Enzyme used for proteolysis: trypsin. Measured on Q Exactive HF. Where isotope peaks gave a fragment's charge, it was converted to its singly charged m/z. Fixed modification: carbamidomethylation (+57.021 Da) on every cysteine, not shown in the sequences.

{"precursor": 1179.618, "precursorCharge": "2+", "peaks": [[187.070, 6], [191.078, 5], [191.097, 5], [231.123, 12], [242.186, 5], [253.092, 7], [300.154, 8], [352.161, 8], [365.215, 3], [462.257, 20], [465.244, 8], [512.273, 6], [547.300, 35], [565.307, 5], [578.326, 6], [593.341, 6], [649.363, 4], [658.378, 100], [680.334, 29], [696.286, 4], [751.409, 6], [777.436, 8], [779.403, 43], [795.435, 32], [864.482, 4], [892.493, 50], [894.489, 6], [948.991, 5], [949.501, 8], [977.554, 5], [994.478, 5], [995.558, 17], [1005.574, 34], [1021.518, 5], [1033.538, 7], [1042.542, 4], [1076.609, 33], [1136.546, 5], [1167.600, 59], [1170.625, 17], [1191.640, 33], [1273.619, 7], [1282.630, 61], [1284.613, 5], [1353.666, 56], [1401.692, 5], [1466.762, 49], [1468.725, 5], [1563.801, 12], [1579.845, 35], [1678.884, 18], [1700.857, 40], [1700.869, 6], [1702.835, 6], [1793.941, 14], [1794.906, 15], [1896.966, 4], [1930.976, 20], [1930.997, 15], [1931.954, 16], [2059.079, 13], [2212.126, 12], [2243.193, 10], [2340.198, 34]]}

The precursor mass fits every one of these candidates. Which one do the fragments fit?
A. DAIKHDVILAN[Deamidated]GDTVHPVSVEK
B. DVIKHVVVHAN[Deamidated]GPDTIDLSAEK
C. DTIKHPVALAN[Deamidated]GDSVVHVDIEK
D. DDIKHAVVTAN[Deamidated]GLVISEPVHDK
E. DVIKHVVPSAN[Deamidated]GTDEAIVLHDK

A - DAIKHDVILAN[Deamidated]GDTVHPVSVEK. b and y ions matched in the spectrum: 29 for A, 4 for B, 2 for C, 6 for D and 4 for E.

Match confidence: almost certain
Explained peaks: 187.07: b2, 242.19: internal-IK, 253.09: internal-HD, 300.15: b3, 352.16: internal-HDV, 462.26: y4, 465.24: internal-HDVI, 512.27: internal-PVSVE, 547.30: b5-18, 565.31: b5, 658.38: y6, 680.33: b6, 751.41: a7, 777.44: y7-18, 779.40: b7, 795.44: y7, 892.49: b8, 894.49: y8, 948.99: b18^2, 949.50: b18^2+i, 977.55: y9-18, 995.56: y9, 1005.57: b9, 1021.52: y19-17^2, 1033.54: b20-17^2, 1076.61: b10, 1167.60: y11, 1170.63: precursor-18^2, 1191.64: b11, 1282.63: y12, 1353.67: y13, 1466.76: y14, 1563.80: b15, 1579.85: y15, 1678.88: y16, 1700.86: b16, 1793.94: y17, 1896.97: b18, 1931.00: y18, 2059.08: y19, 2212.13: b21, 2243.19: y21